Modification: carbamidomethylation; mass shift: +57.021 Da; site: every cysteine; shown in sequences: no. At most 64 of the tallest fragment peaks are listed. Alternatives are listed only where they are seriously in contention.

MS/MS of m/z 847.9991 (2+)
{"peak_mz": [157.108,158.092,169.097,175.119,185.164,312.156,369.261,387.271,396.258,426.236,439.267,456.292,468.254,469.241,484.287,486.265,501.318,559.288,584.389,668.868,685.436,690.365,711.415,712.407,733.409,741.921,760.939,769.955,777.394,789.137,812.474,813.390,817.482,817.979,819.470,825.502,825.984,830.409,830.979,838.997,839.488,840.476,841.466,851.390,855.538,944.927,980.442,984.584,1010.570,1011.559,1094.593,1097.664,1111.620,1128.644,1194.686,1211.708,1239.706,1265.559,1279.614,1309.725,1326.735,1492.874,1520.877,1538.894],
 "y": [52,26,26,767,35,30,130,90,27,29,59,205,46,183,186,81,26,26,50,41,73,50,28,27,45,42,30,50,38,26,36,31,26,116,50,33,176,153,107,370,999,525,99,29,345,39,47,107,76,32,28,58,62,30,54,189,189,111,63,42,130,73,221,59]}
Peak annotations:
175.119,y1 +R
456.292,y4 +PAI
584.389,y5 +K
685.436,y6 +T
855.538,y8 +GI
984.584,y9 +Q(+0.98)
1097.664,y10 +I
1211.708,y11 +N
1326.735,y12 +D
741.921,y13^2 +R
369.261,b3 +VLR
484.287,b4 +D
711.415,b6 +NI
1010.570,b9 +Q(+0.98)GI
1111.620,b10 +T
1239.706,b11 +K
1520.877,b14 +PAI
760.939,b14^2
157.108,y1-H2O
158.092,y1-NH3
439.267,y4-NH3
1194.686,y11-NH3
733.409,y13-NH3^2
1094.593,b10-NH3
185.164,a2
1492.874,a14
838.997,p-H2O^2
839.488,p-NH3^2
169.097,PA internal
Sequences that fit: {"VLRDNIQ(+0.98)GITKPAIR": "99%"}
Chemical formula: C74H131N23O22
Error: -0.2 ppm
Bonds covered: 10 of 14
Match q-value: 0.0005
Neutral mass: 1693.984 Da
Order taken from the database: V1-L2, G8-I9, P12-I14

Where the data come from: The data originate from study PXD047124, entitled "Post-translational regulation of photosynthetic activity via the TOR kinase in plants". Sample: Nicotiana benthamiana. Conditions of this sample: material: leaf; treatment: vehicle (DMSO). Digestion: trypsin. Spectra were recorded on Q Exactive using HCD fragmentation.